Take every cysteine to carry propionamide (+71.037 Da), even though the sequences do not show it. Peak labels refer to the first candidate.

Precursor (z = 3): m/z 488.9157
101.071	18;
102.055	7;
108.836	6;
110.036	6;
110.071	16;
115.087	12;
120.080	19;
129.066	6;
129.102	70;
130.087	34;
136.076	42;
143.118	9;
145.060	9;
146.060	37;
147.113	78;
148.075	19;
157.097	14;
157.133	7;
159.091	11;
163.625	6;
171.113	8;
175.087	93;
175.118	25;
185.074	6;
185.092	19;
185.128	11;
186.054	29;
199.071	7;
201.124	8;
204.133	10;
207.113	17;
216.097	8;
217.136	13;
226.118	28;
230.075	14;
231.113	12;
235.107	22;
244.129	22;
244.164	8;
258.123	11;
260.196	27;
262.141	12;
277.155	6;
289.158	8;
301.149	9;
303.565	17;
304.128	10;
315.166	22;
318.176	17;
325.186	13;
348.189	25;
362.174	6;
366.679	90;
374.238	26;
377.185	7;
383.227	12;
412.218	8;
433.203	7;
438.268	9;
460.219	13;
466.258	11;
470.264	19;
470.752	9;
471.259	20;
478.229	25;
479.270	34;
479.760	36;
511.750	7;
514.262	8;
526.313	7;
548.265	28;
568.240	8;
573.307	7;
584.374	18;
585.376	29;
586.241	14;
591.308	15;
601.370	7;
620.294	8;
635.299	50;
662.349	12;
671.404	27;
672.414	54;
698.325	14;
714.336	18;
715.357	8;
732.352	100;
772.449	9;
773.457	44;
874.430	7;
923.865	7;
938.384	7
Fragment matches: 129.102 [y_1-H2O+]; 130.087 [y_1-NH3+]; 136.076 [imm. Y]; 145.060 [b_2+]; 147.113 [y_1+]; 216.097 [GSA internal]; 226.118 [b_3-H2O+]; 244.129 [b_3+]; 262.141 [y_2+]; 315.166 [b_4+]; 348.189 [AYI internal]; 366.679 [y_8++]; 460.219 [b_5-H2O+]; 478.229 [b_5+]; 548.265 [y_6+]; 573.307 [b_6-H2O+]; 591.308 [b_6+]; 635.299 [y_7+]; 662.349 [b_7+]; 714.336 [y_8-H2O+]; 732.352 [y_8+]; 874.430 [y_10+]
Candidates:
1) SGVAYIAAPSGSAADK [confident]
Modifications: none | Monoisotopic mass: 1463.7256 Da | Share of listed intensity explained: 40% | Bonds covered: 11 of 15 | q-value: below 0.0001 | Protein: Bifunctional purine biosynthesis protein ATIC (ATIC, Q0VCK0) | Organism: Bos taurus | Measured neutral mass: 1463.725 Da | Residues whose order the peaks leave open: S1-G2, G11-A14

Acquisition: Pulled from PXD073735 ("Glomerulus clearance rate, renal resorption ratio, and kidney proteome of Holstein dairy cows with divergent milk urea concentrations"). The sample was prepared from Bos taurus. Sample details: strain: German Holstein; material: kidney cortex and medulla; medium: total mixed ration, 15% crude protein. Proteins were digested with trypsin. MS/MS acquired on Q Exactive HF.